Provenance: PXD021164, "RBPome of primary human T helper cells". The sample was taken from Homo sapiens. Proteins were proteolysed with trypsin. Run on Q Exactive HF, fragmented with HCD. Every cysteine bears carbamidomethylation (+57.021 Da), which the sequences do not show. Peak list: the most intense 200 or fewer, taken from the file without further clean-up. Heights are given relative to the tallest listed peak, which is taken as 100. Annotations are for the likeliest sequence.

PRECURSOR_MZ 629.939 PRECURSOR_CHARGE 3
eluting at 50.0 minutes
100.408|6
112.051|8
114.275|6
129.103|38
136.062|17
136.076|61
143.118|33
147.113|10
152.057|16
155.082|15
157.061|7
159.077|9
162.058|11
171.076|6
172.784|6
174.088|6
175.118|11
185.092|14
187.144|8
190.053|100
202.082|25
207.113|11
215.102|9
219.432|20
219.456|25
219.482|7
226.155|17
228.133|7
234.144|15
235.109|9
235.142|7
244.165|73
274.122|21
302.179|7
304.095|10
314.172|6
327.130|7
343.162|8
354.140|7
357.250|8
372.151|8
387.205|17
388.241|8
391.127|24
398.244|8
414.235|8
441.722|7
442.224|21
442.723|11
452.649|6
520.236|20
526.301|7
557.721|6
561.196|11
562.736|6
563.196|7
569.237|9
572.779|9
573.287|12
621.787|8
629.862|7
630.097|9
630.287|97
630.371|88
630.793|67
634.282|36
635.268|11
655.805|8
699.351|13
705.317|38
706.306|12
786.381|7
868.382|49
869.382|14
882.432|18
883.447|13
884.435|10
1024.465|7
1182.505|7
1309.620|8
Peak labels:
* 147.11 = y1 +K
* 234.14 = y2 +S
* 520.24 = y5 +GND
* 634.28 = y6 +N
* 705.32 = y7 +A
* 868.38 = y8 +Y
* 1024.47 = y10 +GV
* 1309.62 = y13 +PST
* 190.05 = b1 +[Acetyl]-M[Oxidation]
* 304.10 = b2 +N
* 391.13 = b3 +S
* 129.10 = y1-H2O
* 327.13 = b3-CH4SO
* 561.20 = b5-H2O
* 162.06 = a1
* 343.16 = internal PSTG
* 136.08 = imm. Y
* 869.38 = y8 isotope
Peptide: [Acetyl]-M[Oxidation]NSSTPSTGVYANGNDSK (near certain)
Elemental formula: C75H118N22O33S | Monoisotopic mass: 1886.7952 Da | Cleavages seen: 11 of 17 | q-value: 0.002 | Neutral mass: 1886.795 Da | Order taken from the database: S4-T5, P6-T8, G9-V10, G14-D16